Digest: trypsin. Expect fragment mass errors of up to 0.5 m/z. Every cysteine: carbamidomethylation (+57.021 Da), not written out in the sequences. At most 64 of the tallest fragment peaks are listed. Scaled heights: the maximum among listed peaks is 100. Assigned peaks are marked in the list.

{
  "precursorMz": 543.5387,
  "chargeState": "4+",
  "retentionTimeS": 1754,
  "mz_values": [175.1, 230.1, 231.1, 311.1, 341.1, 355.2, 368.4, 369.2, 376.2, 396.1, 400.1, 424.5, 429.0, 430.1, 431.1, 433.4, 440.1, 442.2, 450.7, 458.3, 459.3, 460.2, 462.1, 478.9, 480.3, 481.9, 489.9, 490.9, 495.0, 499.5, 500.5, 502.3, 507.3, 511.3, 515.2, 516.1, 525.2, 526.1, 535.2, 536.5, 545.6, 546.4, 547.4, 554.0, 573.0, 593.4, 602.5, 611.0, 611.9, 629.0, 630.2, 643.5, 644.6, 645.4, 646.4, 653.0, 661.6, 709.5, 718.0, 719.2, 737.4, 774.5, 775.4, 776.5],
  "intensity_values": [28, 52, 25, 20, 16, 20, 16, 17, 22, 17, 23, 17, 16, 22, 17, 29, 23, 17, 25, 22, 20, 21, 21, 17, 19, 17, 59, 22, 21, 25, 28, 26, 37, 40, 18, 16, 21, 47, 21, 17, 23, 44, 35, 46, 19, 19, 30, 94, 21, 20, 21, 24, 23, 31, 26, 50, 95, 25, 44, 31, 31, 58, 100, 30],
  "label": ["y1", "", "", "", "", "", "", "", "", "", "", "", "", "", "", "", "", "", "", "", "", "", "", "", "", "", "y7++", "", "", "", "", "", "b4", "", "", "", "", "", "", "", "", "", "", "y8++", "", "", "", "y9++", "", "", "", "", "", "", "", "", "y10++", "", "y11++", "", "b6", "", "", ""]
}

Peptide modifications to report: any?
No reportable modification.

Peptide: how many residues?
17 residues.

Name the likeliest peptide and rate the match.
* LQHQTELTNQLEYNKRR | 99%